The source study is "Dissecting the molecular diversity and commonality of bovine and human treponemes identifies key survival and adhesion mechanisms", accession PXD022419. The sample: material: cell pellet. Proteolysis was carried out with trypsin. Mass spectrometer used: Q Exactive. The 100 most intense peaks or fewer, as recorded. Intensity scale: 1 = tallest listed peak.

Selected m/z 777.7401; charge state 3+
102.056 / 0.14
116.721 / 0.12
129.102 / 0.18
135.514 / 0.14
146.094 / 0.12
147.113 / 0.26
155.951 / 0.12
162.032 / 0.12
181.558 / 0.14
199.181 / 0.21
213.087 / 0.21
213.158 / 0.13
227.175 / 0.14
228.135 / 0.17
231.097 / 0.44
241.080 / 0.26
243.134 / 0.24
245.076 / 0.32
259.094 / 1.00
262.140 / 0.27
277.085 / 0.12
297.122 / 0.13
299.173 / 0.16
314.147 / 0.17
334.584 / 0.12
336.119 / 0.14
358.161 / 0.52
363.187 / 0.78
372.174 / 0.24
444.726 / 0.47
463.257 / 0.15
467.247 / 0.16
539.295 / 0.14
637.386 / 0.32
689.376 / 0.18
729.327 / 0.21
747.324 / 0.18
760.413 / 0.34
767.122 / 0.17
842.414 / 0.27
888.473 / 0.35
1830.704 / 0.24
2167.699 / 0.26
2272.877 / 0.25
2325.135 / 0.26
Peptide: EEIIDELLEM[+15.9949]LVQANLVTDK
How sure: almost certain, 99%
Bonds covered: 10 of 19
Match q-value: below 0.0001
Protein match: PTS sugar transporter subunit IIA (FUT82_06375, A0A0B7GQQ6)
Residues: 22-41
Residues whose order the peaks leave open: I4-E6, L8-V12, N15-V17
Assignments: 147.113 y1; 262.140 y2; 363.187 y3; 689.376 y6; 760.413 y7; 888.473 y8; 259.094 b2; 372.174 b3; 729.327 b6; 842.414 b7; 129.102 y1-H2O; 241.080 b2-H2O; 467.247 b4-H2O; 102.056 a1; 231.097 a2; 199.181 int II-CO; 213.158 int LV; 227.175 int II; 228.135 int VQ; 243.134 int EI; 245.076 int DE; 277.085 int EM[+15.9949]; 314.147 int QAN; 358.161 int IDE